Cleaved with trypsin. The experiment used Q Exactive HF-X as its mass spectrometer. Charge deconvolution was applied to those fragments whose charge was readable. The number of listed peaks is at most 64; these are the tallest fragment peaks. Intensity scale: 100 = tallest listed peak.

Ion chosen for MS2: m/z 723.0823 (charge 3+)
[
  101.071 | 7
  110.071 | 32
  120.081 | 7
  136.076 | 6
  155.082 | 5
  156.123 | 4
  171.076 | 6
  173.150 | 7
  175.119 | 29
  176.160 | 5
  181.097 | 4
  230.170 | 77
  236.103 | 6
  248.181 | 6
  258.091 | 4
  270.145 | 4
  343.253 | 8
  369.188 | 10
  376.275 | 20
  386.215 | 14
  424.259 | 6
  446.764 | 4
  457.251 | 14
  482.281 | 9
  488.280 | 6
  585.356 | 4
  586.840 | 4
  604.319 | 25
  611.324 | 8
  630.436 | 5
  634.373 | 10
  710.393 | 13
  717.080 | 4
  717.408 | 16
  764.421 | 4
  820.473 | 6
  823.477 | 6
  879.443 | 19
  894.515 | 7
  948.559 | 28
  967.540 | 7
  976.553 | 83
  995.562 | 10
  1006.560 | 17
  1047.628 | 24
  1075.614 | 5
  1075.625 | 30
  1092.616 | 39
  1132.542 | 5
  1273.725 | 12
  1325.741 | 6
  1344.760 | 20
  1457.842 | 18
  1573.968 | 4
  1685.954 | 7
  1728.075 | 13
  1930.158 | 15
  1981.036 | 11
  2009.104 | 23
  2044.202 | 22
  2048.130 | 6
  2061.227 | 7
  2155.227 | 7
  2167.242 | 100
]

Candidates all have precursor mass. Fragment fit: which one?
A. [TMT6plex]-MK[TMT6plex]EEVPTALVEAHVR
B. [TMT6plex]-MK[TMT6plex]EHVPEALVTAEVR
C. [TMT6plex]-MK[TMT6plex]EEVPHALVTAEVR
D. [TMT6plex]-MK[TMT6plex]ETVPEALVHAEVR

[TMT6plex]-MK[TMT6plex]EEVPTALVEAHVR, candidate A. The number of matched b and y ions is 16 for A, 2 for B, 7 for C and 11 for D.

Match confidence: 99%
Fragment annotation:
imm. H: 110.071
y1+: 175.119
intact tag: 230.170
internal PTA: 270.145
b3++: 424.259
y4+: 482.281
b6++: 586.840
y5+: 611.324
y6+: 710.393
parent-H2O+++: 717.080
parent-NH3+++: 717.408
y7+: 823.477
y8+: 894.515
a4+: 948.559
b4+: 976.553
y9+: 995.562
a5+: 1047.628
b5+: 1075.625
y10+: 1092.616
b7+: 1273.725
b8+: 1344.760
b9+: 1457.842
b11+: 1685.954
parent+: 2167.242